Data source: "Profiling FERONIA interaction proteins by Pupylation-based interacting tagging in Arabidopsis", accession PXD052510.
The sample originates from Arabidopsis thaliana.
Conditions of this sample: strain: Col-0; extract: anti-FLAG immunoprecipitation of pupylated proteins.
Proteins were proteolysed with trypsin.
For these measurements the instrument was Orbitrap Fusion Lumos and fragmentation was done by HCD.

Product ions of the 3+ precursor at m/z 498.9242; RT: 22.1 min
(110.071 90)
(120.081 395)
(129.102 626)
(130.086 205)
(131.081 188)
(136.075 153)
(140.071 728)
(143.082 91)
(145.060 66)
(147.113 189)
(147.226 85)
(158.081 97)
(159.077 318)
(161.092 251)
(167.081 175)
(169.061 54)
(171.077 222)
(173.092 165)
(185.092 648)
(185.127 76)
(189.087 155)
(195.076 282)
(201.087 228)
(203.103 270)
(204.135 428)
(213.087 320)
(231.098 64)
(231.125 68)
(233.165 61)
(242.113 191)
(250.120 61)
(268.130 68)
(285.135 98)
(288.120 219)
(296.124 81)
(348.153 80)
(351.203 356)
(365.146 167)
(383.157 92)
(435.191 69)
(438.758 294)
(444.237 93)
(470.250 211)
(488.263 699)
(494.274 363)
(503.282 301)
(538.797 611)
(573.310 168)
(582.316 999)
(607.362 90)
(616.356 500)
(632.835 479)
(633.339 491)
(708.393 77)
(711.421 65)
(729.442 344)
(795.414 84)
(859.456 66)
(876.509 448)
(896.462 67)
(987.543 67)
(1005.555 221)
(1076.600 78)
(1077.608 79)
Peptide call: ETTSAEFLKHFGK 0.99
Molecular formula: C68H103N17O21; Calculated mass: 1493.7514 Da; Precursor mass error: -0.4 ppm; Explained intensity: 75%; Cleavages seen: 11 of 12; Order not shown by the fragments: E1-T2
Matched peaks:
  147.11 y1+
  204.14 y2+
  351.20 y3+
  488.26 y4+
  616.36 y5+
  729.44 y6+
  876.51 y7+
  438.76 y7++
  1005.56 y8+
  503.28 y8++
  1076.60 y9+
  538.80 y9++
  582.32 y10++
  632.84 y11++
  231.10 b2+
  129.10 y1-H2O+
  130.09 y1-NH3+
  470.25 y4-H2O+
  987.54 y8-H2O+
  494.27 y8-H2O++
  573.31 y10-H2O++
  213.09 b2-H2O+
  203.10 a2+
  131.08 internal SA-CO
  159.08 internal SA
  161.09 internal TS-CO
  171.08 internal TS-H2O
  173.09 internal AE-CO
  189.09 internal TS
  201.09 internal AE
  285.14 internal HF
  288.12 internal SAE
  348.15 internal AEF
  435.19 internal SAEF
  110.07 H immonium
  120.08 F immonium
  633.34 y11++ isotope
  1077.61 y9+ isotope